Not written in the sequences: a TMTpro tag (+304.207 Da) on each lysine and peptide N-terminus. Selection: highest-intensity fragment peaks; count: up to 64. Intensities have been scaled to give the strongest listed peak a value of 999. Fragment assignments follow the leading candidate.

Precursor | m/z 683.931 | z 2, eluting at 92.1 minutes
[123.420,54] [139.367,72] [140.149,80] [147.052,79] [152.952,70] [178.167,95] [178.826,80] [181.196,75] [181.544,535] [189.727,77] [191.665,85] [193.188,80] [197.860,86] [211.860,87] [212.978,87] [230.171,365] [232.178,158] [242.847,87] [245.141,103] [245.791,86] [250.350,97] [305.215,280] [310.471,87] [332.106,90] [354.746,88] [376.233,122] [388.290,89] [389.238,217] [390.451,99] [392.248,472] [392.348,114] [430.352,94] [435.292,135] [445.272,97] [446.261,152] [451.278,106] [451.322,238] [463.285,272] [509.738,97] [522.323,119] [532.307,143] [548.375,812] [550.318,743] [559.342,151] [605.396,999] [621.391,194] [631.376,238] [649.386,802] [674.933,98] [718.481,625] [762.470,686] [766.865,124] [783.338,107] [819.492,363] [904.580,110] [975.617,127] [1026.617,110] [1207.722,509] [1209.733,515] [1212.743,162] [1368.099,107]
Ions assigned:
m/z 451.322: y1 +K
m/z 548.375: y2 +P
m/z 605.396: y3 +G
m/z 718.481: y4 +L
m/z 904.580: y6 +SV
m/z 975.617: y7 +A
m/z 392.248: b1 +S
m/z 463.285: b2 +A
m/z 550.318: b3 +S
m/z 649.386: b4 +V
m/z 762.470: b5 +L
m/z 819.492: b6 +G
m/z 445.272: b2-H2O
m/z 532.307: b3-H2O
m/z 631.376: b4-H2O
m/z 435.292: a2
m/z 522.323: a3
m/z 621.391: a4
m/z 674.933: p-H2O++
m/z 305.215: whole tag
Interpretation: SASVLGPK (high)
Modified residues: only the fixed ones
Molecular formula: C49[13C]14H109N11[15N]4O17
Calculated monoisotopic mass: 1365.8477 Da
Share of listed intensity explained: 57%
From protein: Voltage-dependent P/Q-type calcium channel subunit alpha-1A (Cacna1a, P97445)
Residues: 2076-2083
Taxon: Mus musculus
Neutral mass: 1365.847 Da

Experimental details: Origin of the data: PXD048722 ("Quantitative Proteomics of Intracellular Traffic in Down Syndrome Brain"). Organism(s): Mus musculus. Experimental condition: strain: Ts65Dn x B6C3F1 offspring; material: cerebral cortex synaptic fraction; extract: Triton-insoluble synaptic fraction. Proteolysis was carried out with trypsin. MS used: Orbitrap Fusion.